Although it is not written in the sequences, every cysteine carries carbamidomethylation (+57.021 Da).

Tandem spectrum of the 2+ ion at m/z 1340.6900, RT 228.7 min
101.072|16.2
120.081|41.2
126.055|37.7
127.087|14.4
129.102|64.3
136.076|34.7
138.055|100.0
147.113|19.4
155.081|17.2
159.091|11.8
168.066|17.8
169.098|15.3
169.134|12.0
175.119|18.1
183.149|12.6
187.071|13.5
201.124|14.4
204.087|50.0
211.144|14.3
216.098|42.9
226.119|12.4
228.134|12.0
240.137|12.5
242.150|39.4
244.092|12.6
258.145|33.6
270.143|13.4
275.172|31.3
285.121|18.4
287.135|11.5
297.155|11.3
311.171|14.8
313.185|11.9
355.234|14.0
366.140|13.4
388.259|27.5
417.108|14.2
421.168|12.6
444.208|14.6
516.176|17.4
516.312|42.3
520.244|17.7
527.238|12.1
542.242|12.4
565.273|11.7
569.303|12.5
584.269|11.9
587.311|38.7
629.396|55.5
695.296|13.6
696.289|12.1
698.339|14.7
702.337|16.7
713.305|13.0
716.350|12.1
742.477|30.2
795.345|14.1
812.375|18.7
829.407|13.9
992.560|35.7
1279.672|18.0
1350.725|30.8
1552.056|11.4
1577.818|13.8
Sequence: ANTNSLEVSWGAVATADSYLLQLQK at M+1
Assignment confidence: 0.90
Not ruled out: nothing close
Modified residues: none
Share of listed intensity explained: 43%
Bonds covered: 11 of 24
Source protein: Host cell factor 1 (HCFC1, P51610)
Residues: 375-399
Taxon: Homo sapiens
Stretches of unproven order: A1-T3, N4-V8, S9-V13, T15-D17, S18-Y19
Peak assignments: imm Q = 101.072 | y1-H2O = 129.102 | imm Y = 136.076 | y1 = 147.113 | imm W = 159.091 | int. GAV = 228.134 | int. AVA = 242.150 | y2-NH3 = 258.145 | y2 = 275.172 | b3 = 287.135 | int. LLQ = 355.234 | y3 = 388.259 | int. NSLE = 444.208 | y4 = 516.312 | b6-NH3 = 584.269 | y5 = 629.396 | b7-NH3 = 713.305 | y6 = 742.477 | b8-NH3 = 812.375 | b8 = 829.407 | y8 = 992.560 | y11 = 1279.672 | y12 = 1350.725

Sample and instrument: This one is from Homo sapiens. The sample: material: peripheral blood mononuclear cells; treatment: inflammatory stimulation plus dexamethasone; extract: nuclear proteins; method: Q Exactive LC-MS/MS. The proteins had been digested by trypsin. Fragmentation = HCD.